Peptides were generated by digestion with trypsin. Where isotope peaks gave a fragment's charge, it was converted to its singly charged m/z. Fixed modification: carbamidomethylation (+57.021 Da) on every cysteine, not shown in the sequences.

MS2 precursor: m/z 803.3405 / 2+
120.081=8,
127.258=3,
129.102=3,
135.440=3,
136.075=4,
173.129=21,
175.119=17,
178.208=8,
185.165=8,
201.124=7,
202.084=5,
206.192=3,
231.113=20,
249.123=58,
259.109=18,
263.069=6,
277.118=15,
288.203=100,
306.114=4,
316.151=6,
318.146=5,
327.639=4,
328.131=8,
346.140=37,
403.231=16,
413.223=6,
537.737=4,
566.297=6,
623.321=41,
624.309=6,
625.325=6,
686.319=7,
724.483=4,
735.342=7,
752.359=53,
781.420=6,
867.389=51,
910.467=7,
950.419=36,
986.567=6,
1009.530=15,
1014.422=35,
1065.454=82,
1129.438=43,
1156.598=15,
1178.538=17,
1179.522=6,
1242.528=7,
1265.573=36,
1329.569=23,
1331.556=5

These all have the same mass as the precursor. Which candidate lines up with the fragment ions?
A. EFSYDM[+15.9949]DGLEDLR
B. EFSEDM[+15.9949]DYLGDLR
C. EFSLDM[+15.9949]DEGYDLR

EFSLDM[+15.9949]DEGYDLR, listed as C.

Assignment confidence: 99%
Fragment assignments:
- 175.119: y(1)
- 288.203: y(2)
- 403.231: y(3)
- 566.297: y(4)
- 623.321: y(5)
- 752.359: y(6)
- 867.389: y(7)
- 1014.422: y(8)
- 1129.438: y(9)
- 1242.528: y(10)
- 1329.569: y(11)
- 277.118: b(2)
- 735.342: y(6)-NH3
- 950.419: y(8)-CH4SO
- 1065.454: y(9)-CH4SO
- 1178.538: y(10)-CH4SO
- 1265.573: y(11)-CH4SO
- 259.109: b(2)-H2O
- 346.140: b(3)-H2O
- 249.123: a(2)
- 173.129: int SL-CO
- 201.124: int SL
- 263.069: int DM[+15.9949]
- 316.151: int SLD
- 120.081: imm. F
- 136.075: imm. Y